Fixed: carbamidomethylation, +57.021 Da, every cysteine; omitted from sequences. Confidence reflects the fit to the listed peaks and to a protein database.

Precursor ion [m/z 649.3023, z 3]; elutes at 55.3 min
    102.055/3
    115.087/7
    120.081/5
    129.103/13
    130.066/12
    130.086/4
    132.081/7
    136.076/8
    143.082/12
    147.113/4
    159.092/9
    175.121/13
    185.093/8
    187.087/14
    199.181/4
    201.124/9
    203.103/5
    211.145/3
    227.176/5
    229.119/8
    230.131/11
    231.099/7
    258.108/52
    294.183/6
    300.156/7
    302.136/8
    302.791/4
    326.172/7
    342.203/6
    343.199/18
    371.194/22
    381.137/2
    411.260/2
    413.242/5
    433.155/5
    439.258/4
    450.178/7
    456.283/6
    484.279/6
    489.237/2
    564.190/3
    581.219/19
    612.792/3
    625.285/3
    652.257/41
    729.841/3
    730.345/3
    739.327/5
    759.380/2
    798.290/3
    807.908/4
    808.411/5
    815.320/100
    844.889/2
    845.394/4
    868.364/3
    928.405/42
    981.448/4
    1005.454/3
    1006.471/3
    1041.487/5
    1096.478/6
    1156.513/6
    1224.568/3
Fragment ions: 102.055 imm(E) | 120.081 imm(F) | 129.103 y(1)-18 | 130.086 y(1)-17 | 136.076 imm(Y) | 147.113 y(1) | 159.092 imm(W) | 230.131 a(2) | 294.183 y(2) | 612.792 y(10)^2 | 625.285 y(5) | 729.841 y(12)^2 | 730.345 y(12)^2 M+1 | 739.327 y(6) | 844.889 y(14)^2 | 845.394 y(14)^2 M+1 | 868.364 y(7) | 981.448 y(8) | 1096.478 y(9) | 1224.568 y(10)
Rank 1: AWTEAYKDLENSDEFK
Confidence: fairly confident
PTMs: none | Molecular formula: C87H124N20O31 | Theoretical neutral mass: 1944.8741 Da | Cleavages seen: 10 of 15 | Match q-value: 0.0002 | Precursor neutral mass: 1944.885 Da

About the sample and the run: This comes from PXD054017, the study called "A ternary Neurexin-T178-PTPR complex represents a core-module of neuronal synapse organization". The study's record names Mus musculus and Rattus norvegicus. Brain or neuron membrane fractions solubilized in CL-91, affinity-purified, run briefly on SDS-PAGE, lanes cut in two sections, in-gel trypsin digest; nanoLC C18, acetic acid/acetonitrile gradient, Orbitrap Elite (CID top10) or Q Exactive HF-X (HCD top25), positive mode. Enzyme: trypsin. Peptides were fragmented with HCD.